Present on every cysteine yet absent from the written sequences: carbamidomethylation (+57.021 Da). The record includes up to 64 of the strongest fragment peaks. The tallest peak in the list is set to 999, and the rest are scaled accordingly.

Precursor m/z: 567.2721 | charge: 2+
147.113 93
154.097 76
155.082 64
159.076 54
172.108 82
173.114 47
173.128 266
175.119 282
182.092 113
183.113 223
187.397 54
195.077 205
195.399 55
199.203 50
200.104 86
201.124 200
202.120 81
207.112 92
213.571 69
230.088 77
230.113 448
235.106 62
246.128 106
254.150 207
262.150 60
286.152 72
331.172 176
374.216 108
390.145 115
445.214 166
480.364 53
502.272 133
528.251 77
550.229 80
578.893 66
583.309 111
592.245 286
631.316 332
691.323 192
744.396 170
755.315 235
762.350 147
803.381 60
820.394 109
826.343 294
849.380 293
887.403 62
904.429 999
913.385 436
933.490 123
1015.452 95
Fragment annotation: [(175.119, "y1 +R"), (374.216, "y3 +AQ"), (502.272, "y4 +Q"), (631.316, "y5 +E"), (744.396, "y6 +L"), (904.429, "y7 +C"), (230.113, "b2 +TQ"), (390.145, "b3 +C"), (286.152, "y2-NH3"), (887.403, "y7-NH3"), (1015.452, "y8-NH3"), (202.120, "a2")]
Likeliest peptide: TQCLEQAQR (prob. 99%)
Modifications: only the fixed ones
Elemental formula: C44H76N16O17S
Calculated mass: 1132.5295 Da
Error: +0.1 ppm
Intensity explained: 36%
Cleavages seen: 6 of 8
Precursor neutral mass: 1132.530 Da
Residues whose order the peaks leave open: T1-Q2, A7-Q8

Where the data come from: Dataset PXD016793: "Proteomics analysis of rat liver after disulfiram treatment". organism=Rattus norvegicus. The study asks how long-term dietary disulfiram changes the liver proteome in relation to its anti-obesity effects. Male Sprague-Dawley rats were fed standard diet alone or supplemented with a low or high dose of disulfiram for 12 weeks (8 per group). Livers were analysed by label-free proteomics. Experimental condition: strain: Sprague-Dawley; material: liver; treatment: none (standard diet alone); dose: 0 mg/kg body weight; medium: standard diet; time: 12 weeks. The protease used was trypsin. Note that the data were acquired on Q Exactive with HCD fragmentation.